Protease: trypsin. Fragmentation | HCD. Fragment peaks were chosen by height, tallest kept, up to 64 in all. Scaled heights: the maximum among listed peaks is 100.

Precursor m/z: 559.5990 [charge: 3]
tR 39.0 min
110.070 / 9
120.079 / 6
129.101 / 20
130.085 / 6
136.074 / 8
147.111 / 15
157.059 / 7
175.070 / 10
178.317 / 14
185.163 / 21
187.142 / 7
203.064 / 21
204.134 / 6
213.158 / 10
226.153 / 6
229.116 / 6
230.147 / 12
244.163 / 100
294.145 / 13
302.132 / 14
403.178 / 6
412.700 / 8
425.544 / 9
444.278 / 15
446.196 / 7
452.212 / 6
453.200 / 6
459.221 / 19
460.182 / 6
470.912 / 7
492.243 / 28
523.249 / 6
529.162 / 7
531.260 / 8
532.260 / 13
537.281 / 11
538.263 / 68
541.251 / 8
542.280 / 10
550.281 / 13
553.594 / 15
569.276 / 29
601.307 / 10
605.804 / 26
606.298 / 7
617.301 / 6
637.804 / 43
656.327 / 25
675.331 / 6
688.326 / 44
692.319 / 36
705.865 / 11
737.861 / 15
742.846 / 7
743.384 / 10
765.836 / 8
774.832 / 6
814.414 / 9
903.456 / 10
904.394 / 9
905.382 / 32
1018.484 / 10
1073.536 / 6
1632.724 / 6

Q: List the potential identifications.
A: SDVTHGARPWFEM[+15.9949]K (very high, 99%)

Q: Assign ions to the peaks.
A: 110.07 [imm(H)], 120.08 [imm(F)], 129.10 [y1-H2O], 130.09 [y1-NH3], 147.11 [y1], 175.07 [a2], 203.06 [b2], 230.15 [y2-CH4SO], 294.15 [y2], 302.13 [b3], 403.18 [b4], 412.70 [b8^2+], 459.22 [y11^3+], 492.24 [y12^3+], 538.26 [prec-CH4SO^3+], 553.59 [prec-H2O^3+], 569.28 [y9^2+], 605.80 [y10-CH4SO^2+], 637.80 [y10^2+], 656.33 [y11-CH4SO^2+], 688.33 [y11^2+], 692.32 [b12^2+], 705.87 [y12-CH4SO^2+], 737.86 [y12^2+], 765.84 [b13^2+], 1073.54 [y9-CH4SO]